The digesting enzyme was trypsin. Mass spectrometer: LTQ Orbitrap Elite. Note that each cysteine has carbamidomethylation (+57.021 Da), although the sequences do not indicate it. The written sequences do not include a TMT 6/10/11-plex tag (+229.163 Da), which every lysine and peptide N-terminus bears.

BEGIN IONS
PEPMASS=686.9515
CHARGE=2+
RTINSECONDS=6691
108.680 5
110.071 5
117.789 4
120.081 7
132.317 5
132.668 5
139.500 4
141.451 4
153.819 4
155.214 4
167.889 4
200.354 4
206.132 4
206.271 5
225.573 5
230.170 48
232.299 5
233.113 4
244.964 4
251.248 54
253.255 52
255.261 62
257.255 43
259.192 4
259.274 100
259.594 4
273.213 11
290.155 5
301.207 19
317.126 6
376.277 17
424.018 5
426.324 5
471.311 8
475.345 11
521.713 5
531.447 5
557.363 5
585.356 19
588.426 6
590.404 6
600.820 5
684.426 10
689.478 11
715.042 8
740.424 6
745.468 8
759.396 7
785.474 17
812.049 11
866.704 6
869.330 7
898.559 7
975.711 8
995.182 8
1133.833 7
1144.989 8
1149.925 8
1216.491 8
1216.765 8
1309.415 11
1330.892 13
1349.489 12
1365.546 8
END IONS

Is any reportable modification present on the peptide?
No, none to report.

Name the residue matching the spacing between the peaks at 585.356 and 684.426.
Observed difference: 99.070. Matching residue: valine (V). Residue mass: 99.068.

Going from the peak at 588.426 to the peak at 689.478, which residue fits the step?
A difference of 101.052 is observed; it matches threonine (T), residue mass 101.048.

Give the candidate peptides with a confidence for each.
ALGNVTIVK [near certain, 99%]

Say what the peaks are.
m/z 376.277: y1
m/z 475.345: y2
m/z 588.426: y3
m/z 689.478: y4
m/z 301.207: b1
m/z 471.311: b3
m/z 585.356: b4
m/z 684.426: b5
m/z 785.474: b6
m/z 898.559: b7
m/z 273.213: a1
m/z 557.363: a4
m/z 230.170: cleaved tag

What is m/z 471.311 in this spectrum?
What appears at m/z 471.311 is b3, namely the first 3 residues (ALG), charge 1+.

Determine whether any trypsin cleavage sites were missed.
There are none.

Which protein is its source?
ATP-dependent (S)-NAD(P)H-hydrate dehydratase (MGAL_10B024099, A0A8B6GZX8), residues 224 to 232.